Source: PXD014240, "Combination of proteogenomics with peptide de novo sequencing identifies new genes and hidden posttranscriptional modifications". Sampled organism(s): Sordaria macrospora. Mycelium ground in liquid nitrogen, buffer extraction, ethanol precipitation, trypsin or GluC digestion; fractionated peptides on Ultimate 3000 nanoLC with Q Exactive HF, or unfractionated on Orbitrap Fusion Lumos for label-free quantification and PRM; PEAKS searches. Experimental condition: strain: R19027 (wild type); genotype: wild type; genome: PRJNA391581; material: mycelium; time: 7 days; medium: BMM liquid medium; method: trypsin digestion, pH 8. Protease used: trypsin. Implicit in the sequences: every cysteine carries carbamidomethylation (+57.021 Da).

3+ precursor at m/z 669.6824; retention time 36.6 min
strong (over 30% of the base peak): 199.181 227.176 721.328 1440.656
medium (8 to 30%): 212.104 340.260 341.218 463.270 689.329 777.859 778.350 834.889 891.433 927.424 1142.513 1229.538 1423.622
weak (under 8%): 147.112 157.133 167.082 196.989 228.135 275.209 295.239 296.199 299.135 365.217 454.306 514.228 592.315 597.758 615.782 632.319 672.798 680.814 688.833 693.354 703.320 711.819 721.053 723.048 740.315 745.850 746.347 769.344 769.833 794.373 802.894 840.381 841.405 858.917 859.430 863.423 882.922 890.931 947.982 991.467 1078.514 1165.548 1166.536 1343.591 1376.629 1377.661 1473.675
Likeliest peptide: ILILNPNSSQSM(+15.99)TEGMKK 0.99
Calculated monoisotopic mass: 2006.0176 Da; Error: +3.8 ppm; Intensity explained: 71%; Bonds covered: 14 of 17; From protein: DCG1 protein (SMACR_06924, A0A8S8ZVU8); Residues: 51-68
Fragment ions: 147.112: y1, 199.181: a2, 212.104: int(NP), 227.176: b2, 228.135: int(LN), 275.209: y2, 299.135: int(PNS), 340.260: b3, 341.218: int(ILN), 454.306: int(LILN), 463.270: y4, 514.228: int(PNSSQ), 592.315: y5, 693.354: y6, 711.819: y13-18(2+), 745.850: y14-64(2+), 769.344: y14-17(2+), 777.859: y14(2+), 840.381: y7, 863.423: y8-64, 890.931: y16(2+), 927.424: y8, 1078.514: y10-64, 1142.513: y10, 1165.548: y11-64, 1229.538: y11, 1343.591: y12, 1423.622: y13-17, 1440.656: y13